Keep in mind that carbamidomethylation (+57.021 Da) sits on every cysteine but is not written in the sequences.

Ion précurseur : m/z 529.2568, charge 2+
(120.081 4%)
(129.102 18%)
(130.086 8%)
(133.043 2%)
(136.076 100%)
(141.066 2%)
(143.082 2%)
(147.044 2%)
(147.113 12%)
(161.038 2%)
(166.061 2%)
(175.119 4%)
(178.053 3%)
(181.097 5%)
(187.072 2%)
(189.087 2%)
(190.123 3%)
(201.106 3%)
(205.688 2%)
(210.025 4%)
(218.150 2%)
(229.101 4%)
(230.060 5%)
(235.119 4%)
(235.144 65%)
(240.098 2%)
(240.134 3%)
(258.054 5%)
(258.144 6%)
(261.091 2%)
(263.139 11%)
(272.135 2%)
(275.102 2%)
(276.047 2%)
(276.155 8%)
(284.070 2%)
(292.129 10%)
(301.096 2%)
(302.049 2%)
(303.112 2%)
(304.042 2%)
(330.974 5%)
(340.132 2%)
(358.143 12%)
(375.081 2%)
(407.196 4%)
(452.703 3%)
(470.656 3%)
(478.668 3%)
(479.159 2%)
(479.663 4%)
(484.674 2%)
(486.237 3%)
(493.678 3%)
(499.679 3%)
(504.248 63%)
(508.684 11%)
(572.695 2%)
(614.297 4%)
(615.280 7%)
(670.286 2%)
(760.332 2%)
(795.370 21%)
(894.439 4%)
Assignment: YVYQPMEK [very high]
Modifications: none; Error: +3.8 ppm; Share of listed intensity explained: 75%; Cleavages seen: 6 of 7; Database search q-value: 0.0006; Protein: Coatomer subunit delta (ARCN1, P48444); Neutral mass: 1056.499 Da
Marked peaks: 129.102 [y1-H2O] | 130.086 [y1-NH3] | 136.076 [imm(Y)] | 147.113 [y1] | 201.106 [internal PM-CO] | 229.101 [internal PM] | 235.144 [a2] | 258.144 [y2-H2O] | 261.091 [internal ME] | 263.139 [b2] | 276.155 [y2] | 292.129 [internal YQ] | 340.132 [internal PME-H2O] | 358.143 [internal PME] | 407.196 [y3] | 486.237 [y4-H2O] | 504.248 [y4] | 614.297 [y5-H2O] | 615.280 [y5-NH3] | 795.370 [y6] | 894.439 [y7]

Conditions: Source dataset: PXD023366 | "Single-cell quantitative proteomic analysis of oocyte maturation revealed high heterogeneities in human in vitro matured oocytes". The specimen is from Homo sapiens. Experimental condition: material: oocyte (single cell); time: metaphase II; treatment: in vivo maturation. The peptides come from proteins digested with trypsin. The fragmentation method was HCD, and the measurements were made on Q Exactive HF.